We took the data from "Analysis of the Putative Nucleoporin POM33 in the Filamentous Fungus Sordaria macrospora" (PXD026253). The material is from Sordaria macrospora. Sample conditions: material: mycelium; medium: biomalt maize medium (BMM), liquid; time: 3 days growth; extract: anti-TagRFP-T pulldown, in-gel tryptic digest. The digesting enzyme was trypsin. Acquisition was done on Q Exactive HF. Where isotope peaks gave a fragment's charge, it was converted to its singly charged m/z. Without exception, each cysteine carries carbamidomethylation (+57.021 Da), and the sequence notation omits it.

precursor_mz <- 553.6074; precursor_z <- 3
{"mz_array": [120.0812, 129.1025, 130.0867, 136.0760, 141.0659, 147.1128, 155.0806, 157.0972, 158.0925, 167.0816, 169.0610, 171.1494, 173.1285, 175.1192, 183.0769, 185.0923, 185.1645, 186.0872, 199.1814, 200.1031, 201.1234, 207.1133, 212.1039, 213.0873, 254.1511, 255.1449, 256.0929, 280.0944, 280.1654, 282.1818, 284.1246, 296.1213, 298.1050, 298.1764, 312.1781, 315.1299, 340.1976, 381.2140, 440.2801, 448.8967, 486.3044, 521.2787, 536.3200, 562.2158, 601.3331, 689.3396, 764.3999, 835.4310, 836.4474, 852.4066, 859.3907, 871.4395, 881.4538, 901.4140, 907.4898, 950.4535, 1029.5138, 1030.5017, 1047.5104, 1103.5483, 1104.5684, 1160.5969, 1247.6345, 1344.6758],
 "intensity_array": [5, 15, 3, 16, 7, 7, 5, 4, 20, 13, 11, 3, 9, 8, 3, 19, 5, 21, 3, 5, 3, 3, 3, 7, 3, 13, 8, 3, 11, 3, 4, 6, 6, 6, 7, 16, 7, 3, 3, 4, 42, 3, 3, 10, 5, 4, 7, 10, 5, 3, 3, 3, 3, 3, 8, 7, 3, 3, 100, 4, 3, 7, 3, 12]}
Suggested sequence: NAEPSIPDAYDPNKK (99%)
Modified residues: none
Chemical formula: C72H111N19O26
Monoisotopic mass: 1657.7948 Da
Mass error: +3.4 ppm
Intensity explained: 73%
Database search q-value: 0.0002
From protein: Catalase-peroxidase (katG, A0A8S8ZXI8)
Neutral mass: 1657.800 Da
Order not fixed by the main ion series: N1-A2, P12-K14
Peak assignments:
  147.1128 y1
  486.3044 y4
  601.3331 y5
  764.3999 y6
  835.4310 y7
  950.4535 y8
  1047.5104 y9
  1160.5969 y10
  1247.6345 y11
  1344.6758 y12
  448.8967 y12³⁺
  186.0872 b2
  315.1299 b3
  129.1025 y1-H2O
  130.0867 y1-NH3
  169.0610 b2-NH3
  298.1050 b3-NH3
  158.0925 a2
  157.0972 internal PS-CO
  167.0816 internal PS-H2O
  173.1285 internal SI-CO
  185.0923 internal PS
  201.1234 internal SI
  212.1039 internal PN
  213.0873 internal PD
  280.1654 internal PSI-H2O
  284.1246 internal PDA
  298.1764 internal PSI
  340.1976 internal PNK
  562.2158 internal PDAYD
  136.0760 imm. Y